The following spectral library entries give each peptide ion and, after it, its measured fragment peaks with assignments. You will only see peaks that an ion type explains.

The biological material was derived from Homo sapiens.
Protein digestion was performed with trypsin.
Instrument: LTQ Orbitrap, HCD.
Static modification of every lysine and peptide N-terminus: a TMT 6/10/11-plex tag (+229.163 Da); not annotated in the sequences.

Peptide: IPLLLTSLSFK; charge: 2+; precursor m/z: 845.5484
120.081|0.078(imm. F) 183.149|0.042(internal PL-28) 211.144|0.110(internal PL) 230.170|1.000(whole tag) 315.259|0.332(a1)
324.228|0.092(internal PLL) 343.254|0.375(b1) 376.275|0.279(y1) 440.307|0.053(b2) 523.344|0.075(y2)
553.390|0.078(b3) 610.377|0.185(y3) 638.481|0.054(a4) 666.475|0.068(b4) 723.460|0.046(y4)
810.491|0.056(y5) 911.538|0.150(y6) 1024.624|0.058(y7) 1137.704|0.050(y8) 1347.845|0.112(y10)
How sure: 99%